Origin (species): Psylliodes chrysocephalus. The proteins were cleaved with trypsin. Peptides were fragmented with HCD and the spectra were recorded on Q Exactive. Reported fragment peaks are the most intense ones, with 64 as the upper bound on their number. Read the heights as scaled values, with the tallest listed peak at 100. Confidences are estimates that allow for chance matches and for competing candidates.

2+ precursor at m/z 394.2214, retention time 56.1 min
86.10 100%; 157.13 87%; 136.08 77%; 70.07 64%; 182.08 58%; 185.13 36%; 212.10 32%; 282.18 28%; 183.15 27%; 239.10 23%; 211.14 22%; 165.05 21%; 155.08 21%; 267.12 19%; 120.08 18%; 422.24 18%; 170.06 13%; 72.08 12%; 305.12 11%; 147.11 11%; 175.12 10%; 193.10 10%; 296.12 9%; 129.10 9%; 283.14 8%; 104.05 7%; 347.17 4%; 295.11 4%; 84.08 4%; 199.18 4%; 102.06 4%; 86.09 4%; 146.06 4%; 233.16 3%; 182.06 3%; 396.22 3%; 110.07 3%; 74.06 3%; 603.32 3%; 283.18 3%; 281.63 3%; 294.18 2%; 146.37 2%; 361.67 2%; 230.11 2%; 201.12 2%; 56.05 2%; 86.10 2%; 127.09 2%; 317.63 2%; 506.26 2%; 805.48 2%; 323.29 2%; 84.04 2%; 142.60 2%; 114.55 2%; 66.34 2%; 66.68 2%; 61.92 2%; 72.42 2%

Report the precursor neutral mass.
Subtract 1.00728 from the m/z and multiply the result by 2: 786.428 Da.

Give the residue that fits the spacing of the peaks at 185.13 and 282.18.
Gap of 97.05 observed, consistent with residue mass 97.05 for proline (P).

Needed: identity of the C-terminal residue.
Tyrosine (Y)

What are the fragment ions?
182.08 y1 +Y, 239.10 y2 +G, 296.12 y3 +G, 506.26 y5 +LP, 603.32 y6 +P, 185.13 b2 +AL, 282.18 b3 +P, 157.13 a2, 127.09 int(PG-CO), 155.08 int(PG), 183.15 int(LP-CO), 211.14 int(LP), 212.10 int(PGG), 422.24 int(PLPGG), 70.07 immonium P, 86.10 immonium L/I, 136.08 immonium Y

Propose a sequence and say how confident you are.
1. ALPLPGGY [95%]